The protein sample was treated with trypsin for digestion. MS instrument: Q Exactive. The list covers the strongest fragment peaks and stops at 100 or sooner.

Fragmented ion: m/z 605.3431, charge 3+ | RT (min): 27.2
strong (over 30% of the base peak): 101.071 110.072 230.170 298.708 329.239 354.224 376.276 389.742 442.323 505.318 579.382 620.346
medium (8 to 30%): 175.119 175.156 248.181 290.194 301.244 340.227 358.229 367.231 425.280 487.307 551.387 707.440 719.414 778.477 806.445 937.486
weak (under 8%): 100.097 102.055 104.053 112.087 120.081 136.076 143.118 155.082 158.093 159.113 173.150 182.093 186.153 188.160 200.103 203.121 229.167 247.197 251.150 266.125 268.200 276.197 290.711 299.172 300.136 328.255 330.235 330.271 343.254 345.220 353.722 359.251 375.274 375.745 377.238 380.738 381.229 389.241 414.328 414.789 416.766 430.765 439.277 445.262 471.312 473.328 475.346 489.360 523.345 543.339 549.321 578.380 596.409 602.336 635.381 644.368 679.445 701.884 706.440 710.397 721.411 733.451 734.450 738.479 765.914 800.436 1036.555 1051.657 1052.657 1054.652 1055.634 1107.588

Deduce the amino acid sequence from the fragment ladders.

The precursor ion (m/z 605.3431, charge 3+) has a neutral mass of 1813.007 Da.

y-ion ladder, read starting at the C-terminus, from H2O plus a proton (19.018):
y1 376.276: +357.258 = K(+229.16)
y2 505.318: +129.042 = E
y3 620.346: +115.028 = D
y4 719.414: +99.068 = V
y5 806.445: +87.031 = S
y6 937.486: +131.041 = M
y7 1036.555: +99.069 = V
y8 1107.588: +71.033 = A
From the last y ion to the intact peptide (MH+): 706.43 = a gap of unknown composition

b ladder (N-terminus first), start = proton (1.007):
b1 329.239: +328.232 = V with the terminal +229.16
b2 442.323: +113.084 = L/I
b3 579.382: +137.059 = H
b4 707.440: +128.058 = Q
b5 778.477: +71.037 = A

The match is the peptide [TMT6plex]-VLHQAVMSVDEK[TMT6plex]. Its calculated mass is 1813.017 Da. These steps cannot tell L from I.

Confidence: 0.99
Assignments: 579.382 b3 | 230.170 intact tag | 354.224 b4++ | 442.323 b2 | 389.742 b5++ | 376.276 y1 | 110.072 imm. H | 505.318 y2 | 620.346 y3 | 101.071 imm. Q | 329.239 b1 | 806.445 y5 | 551.387 a3 | 290.194 b3++ | 937.486 y6 | 301.244 a1 | 719.414 y4 | 707.440 b4 | 487.307 y2-H2O | 778.477 b5 | 200.103 internal QA | 1036.555 y7 | 381.229 b5-NH3++ | 414.328 a2 | 104.053 imm. M | 299.172 internal QAV | 439.277 b6++ | 602.336 y3-H2O | 266.125 internal HQ | 251.150 internal LH | 430.765 b6-NH3++ | 102.055 imm. E | 380.738 b5-H2O++ | 345.220 b4-H2O++ | 679.445 a4 | 359.251 y1-NH3 | 1107.588 y8